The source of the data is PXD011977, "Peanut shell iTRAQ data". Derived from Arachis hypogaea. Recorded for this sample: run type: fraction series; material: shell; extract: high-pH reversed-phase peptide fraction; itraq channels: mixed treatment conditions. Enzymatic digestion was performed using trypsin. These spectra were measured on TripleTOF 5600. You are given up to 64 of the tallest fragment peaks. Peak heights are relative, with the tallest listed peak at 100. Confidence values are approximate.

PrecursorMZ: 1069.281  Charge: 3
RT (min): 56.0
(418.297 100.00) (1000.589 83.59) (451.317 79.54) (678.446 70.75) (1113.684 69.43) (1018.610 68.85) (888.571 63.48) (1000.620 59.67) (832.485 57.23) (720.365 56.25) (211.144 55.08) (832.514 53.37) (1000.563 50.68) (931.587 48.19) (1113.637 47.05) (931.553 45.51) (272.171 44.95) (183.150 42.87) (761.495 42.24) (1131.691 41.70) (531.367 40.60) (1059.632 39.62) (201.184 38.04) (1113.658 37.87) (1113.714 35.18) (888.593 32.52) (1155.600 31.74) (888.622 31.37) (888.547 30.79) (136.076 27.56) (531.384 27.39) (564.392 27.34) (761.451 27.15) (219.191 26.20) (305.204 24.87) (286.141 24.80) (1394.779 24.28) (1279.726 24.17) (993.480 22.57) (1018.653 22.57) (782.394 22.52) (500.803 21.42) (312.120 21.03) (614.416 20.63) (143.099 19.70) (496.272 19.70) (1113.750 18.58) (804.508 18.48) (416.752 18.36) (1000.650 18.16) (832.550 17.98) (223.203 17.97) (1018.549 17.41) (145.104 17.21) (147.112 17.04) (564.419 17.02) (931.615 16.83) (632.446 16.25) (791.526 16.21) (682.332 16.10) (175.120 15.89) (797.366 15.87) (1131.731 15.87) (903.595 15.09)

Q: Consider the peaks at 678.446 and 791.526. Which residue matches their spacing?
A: It works out to 113.080, which fits leucine or isoleucine (L/I) (residue mass 113.084).

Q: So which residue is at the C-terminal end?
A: It is lysine (K).

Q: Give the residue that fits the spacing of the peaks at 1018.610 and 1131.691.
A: The match is leucine or isoleucine (L/I): gap 113.081, residue mass 113.084.

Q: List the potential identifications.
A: [iTRAQ8plex]-LLTEAVSIPIIGDADNGYGNPINLK[iTRAQ8plex]
P(correct): 99%

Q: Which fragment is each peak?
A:
136.076: imm(Y)
286.141: internal-IGD
418.297: b1
451.317: y1
531.384: b2
564.392: y2
614.416: b3-H2O
678.446: y3
791.526: y4
832.514: b5
888.593: y5
931.587: b6
1000.589: b7-H2O
1018.610: b7
1059.632: y7
1113.684: b8-H2O
1131.691: b8
1279.726: y9
1394.779: y24(2+)